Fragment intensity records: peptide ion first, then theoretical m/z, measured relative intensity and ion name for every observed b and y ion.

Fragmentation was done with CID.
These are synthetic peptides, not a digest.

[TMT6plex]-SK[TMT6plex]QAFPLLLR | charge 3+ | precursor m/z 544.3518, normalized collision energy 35
672.43 = 100.0 <b8^2+>
615.88 = 59.0 <b7^2+>
510.82 = 56.0 <b5^2+>
437.28 = 33.0 <b4^2+>
611.42 = 32.0 <y5>
728.97 = 25.0 <b9^2+>
401.29 = 17.0 <y3>
657.93 = 17.0 <y9^2+>
175.12 = 13.0 <y1>
758.49 = 12.0 <y6>
559.34 = 8.0 <b6^2+>
337.73 = 7.0 <b2^2+>
829.53 = 7.0 <y7>
514.37 = 6.0 <y4>
1020.62 = 5.0 <b5>
957.59 = 4.0 <y8>
317.20 = 3.0 <b1>
288.20 = 2.0 <y2>
306.22 = 2.0 <y5^2+>
674.46 = 1.0 <b2>
873.56 = 1.0 <b4>

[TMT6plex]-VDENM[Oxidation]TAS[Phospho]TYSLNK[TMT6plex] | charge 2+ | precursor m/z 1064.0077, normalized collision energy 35
1006.47 = 100.0 <b7>
376.28 = 11.0 <y1>
954.55 = 11.0 <y6>
444.27 = 9.0 <b2>
690.43 = 7.0 <y4>
834.39 = 7.0 <b5>
935.43 = 7.0 <b6>
853.50 = 6.0 <y5>
490.32 = 5.0 <y2>
573.31 = 5.0 <b3>
687.35 = 5.0 <b4>
842.38 = 4.0 <y12^2+>
899.89 = 4.0 <y13^2+>
1121.54 = 4.0 <y7>
603.40 = 3.0 <y3>
1192.58 = 2.0 <y8>
1293.63 = 2.0 <y9>
329.24 = 1.0 <b1>
561.28 = 1.0 <y7^2+>
647.32 = 1.0 <y9^2+>
720.84 = 1.0 <y10^2+>
1440.66 = 1.0 <y10>
1554.71 = 1.0 <y11>
1751.74 = 1.0 <b13>

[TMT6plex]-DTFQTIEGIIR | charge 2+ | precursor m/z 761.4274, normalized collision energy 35
458.31 = 100.0 <y4>
1064.55 = 85.0 <b7>
1177.66 = 61.0 <y10>
1121.57 = 46.0 <b8>
721.37 = 42.0 <b4>
822.42 = 42.0 <b5>
345.20 = 41.0 <b1>
1234.65 = 38.0 <b9>
1076.61 = 33.0 <y9>
935.50 = 31.0 <b6>
801.48 = 30.0 <y7>
1347.74 = 29.0 <b10>
593.31 = 25.0 <b3>
929.54 = 24.0 <y8>
446.24 = 20.0 <b2>
587.35 = 16.0 <y5>
700.44 = 16.0 <y6>
288.20 = 4.0 <y2>
401.29 = 4.0 <y3>

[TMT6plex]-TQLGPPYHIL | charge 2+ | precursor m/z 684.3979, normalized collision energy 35
562.31 = 100.0 <b8^2+>
618.85 = 53.0 <b9^2+>
986.55 = 38.0 <b7>
629.38 = 22.0 <b4>
545.31 = 14.0 <y4>
572.36 = 8.0 <b3>
739.41 = 7.0 <y6>
382.24 = 5.0 <y3>
459.28 = 3.0 <b2>
726.43 = 3.0 <b5>
796.44 = 3.0 <y7>
1123.61 = 3.0 <b8>
642.36 = 2.0 <y5>
823.49 = 1.0 <b6>
909.52 = 1.0 <y8>

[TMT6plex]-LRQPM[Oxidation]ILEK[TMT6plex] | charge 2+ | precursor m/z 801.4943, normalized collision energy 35
376.28 = 100.0 <y1>
1226.71 = 80.0 <b8>
627.41 = 40.0 <b3>
724.47 = 40.0 <b4>
499.36 = 20.0 <b2>
505.32 = 20.0 <y2>
618.40 = 20.0 <y3>
1097.67 = 20.0 <b7>

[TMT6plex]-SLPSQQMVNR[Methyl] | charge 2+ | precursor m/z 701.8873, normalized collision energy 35
973.49 = 100.0 <y8>
430.29 = 46.0 <b2>
317.20 = 41.0 <b1>
402.25 = 25.0 <y3>
1086.57 = 17.0 <y9>
1100.60 = 14.0 <b8>
1214.64 = 12.0 <b9>
661.35 = 10.0 <y5>
870.49 = 10.0 <b6>
1001.53 = 8.0 <b7>
614.37 = 6.0 <b4>
742.43 = 6.0 <b5>
876.44 = 6.0 <y7>
487.25 = 5.0 <y8^2+>
543.79 = 4.0 <y9^2+>
533.29 = 3.0 <y4>
789.40 = 3.0 <y6>
527.34 = 2.0 <b3>

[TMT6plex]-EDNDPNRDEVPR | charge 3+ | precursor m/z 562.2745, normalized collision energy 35
491.76 = 100.0 <y8^2+>
703.31 = 42.0 <b4>
474.24 = 5.0 <b2>
500.28 = 4.0 <y4>
606.29 = 4.0 <y10^2+>
371.24 = 3.0 <y3>
593.27 = 2.0 <b8^2+>
657.79 = 2.0 <b9^2+>
707.33 = 2.0 <b10^2+>

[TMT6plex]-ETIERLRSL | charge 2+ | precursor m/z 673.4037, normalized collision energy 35
564.34 = 100.0 <b7^2+>
644.42 = 59.0 <y5>
573.34 = 44.0 <b3>
702.39 = 39.0 <b4>
607.86 = 33.0 <b8^2+>
494.30 = 30.0 <y8^2+>
359.21 = 17.0 <b1>
987.59 = 13.0 <y8>
488.32 = 10.0 <y4>
858.49 = 8.0 <b5>
429.75 = 6.0 <b5^2+>
460.26 = 6.0 <b2>
971.57 = 5.0 <b6>
375.24 = 4.0 <y3>
486.29 = 4.0 <b6^2+>
886.55 = 3.0 <y7>
773.46 = 2.0 <y6>
322.71 = 1.0 <y5^2+>
443.78 = 1.0 <y7^2+>

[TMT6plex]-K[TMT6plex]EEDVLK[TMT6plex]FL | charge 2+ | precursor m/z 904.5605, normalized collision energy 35
765.48 = 100.0 <b7^2+>
848.58 = 100.0 <y5>
960.54 = 100.0 <b4>
839.01 = 81.0 <b8^2+>
636.43 = 19.0 <y3>
587.43 = 18.0 <b1>
1172.69 = 18.0 <b6>
1221.69 = 17.0 <y8>
716.47 = 16.0 <b2>
1059.61 = 16.0 <b5>
845.51 = 14.0 <b3>
963.61 = 14.0 <y6>
1092.65 = 14.0 <y7>
749.51 = 12.0 <y4>
480.77 = 6.0 <b4^2+>
586.85 = 3.0 <b6^2+>
530.31 = 1.0 <b5^2+>

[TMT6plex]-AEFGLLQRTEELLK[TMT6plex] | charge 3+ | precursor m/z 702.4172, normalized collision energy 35
687.88 = 100.0 <b10^2+>
838.50 = 91.9 <y12^2+>
752.40 = 78.4 <b11^2+>
860.51 = 75.7 <b6>
602.44 = 72.9 <y3>
731.49 = 67.6 <y4>
747.42 = 67.6 <b5>
903.02 = 59.5 <y13^2+>
376.28 = 56.7 <y1>
865.49 = 56.7 <b13^2+>
808.95 = 54.1 <b12^2+>
489.36 = 51.4 <y2>
961.58 = 48.7 <y6>
430.25 = 40.6 <b2>
572.84 = 37.8 <b8^2+>
988.57 = 29.7 <b7>
634.34 = 27.0 <b4>
764.97 = 27.0 <y11^2+>
301.21 = 16.2 <b1>
559.34 = 16.2 <y7^2+>
623.36 = 16.2 <b9^2+>
577.32 = 13.5 <b3>
679.91 = 13.5 <y9^2+>
736.46 = 8.1 <y10^2+>
430.77 = 5.4 <y5^2+>
1503.80 = 5.4 <b11>
1374.76 = 2.7 <b10>
1616.88 = 2.7 <b12>
1729.97 = 2.7 <b13>

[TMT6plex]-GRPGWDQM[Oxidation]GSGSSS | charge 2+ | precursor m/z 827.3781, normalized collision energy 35
898.47 = 100.0 <b6>
756.28 = 33.3 <y8>
774.86 = 25.0 <b13^2+>
731.34 = 16.7 <b12^2+>
783.45 = 16.7 <b5>
443.29 = 8.3 <b2>
1211.46 = 8.3 <y12>

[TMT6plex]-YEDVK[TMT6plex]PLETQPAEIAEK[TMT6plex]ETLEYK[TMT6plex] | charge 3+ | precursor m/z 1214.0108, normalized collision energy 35
1274.20 = 100.0 <y18^2+>
1502.36 = 79.2 <y20^2+>
1093.63 = 50.0 <b5>
637.30 = 45.8 <b3>
990.06 = 41.7 <y13^2+>
1104.61 = 41.7 <y15^2+>
1190.68 = 41.7 <b6>
1169.13 = 33.3 <y16^2+>
1758.97 = 29.2 <b11>
1632.88 = 25.0 <b22^2+>
831.46 = 20.8 <b10^2+>
1303.77 = 20.8 <b7>
1432.81 = 20.8 <b8>
1551.35 = 20.8 <b21^2+>
1559.88 = 20.8 <y21^2+>
1661.92 = 20.8 <b10>
539.34 = 16.7 <y2>
668.38 = 16.7 <y3>
879.99 = 16.7 <b11^2+>
980.03 = 16.7 <b13^2+>
1136.61 = 16.7 <b16^2+>
1533.86 = 16.7 <b9>
1979.11 = 16.7 <y13>
376.28 = 12.5 <y1>
684.91 = 12.5 <y7^2+>
716.91 = 12.5 <b8^2+>
882.51 = 12.5 <y5>
906.01 = 12.5 <y11^2+>
1011.56 = 12.5 <y6>
1036.57 = 12.5 <b14^2+>
1315.24 = 12.5 <b17^2+>
1368.81 = 12.5 <y7>
1379.76 = 12.5 <b18^2+>
1452.83 = 12.5 <y19^2+>
1486.83 = 12.5 <b20^2+>
1568.89 = 12.5 <y9>
1681.98 = 12.5 <y10>
522.28 = 8.3 <b2>
736.37 = 8.3 <b4>
767.43 = 8.3 <b9^2+>
781.47 = 8.3 <y4>
1072.09 = 8.3 <b15^2+>
1430.28 = 8.3 <b19^2+>
1497.86 = 8.3 <y8>
1624.40 = 8.3 <y22^2+>
784.95 = 4.2 <y9^2+>
841.49 = 4.2 <y10^2+>
1054.09 = 4.2 <y14^2+>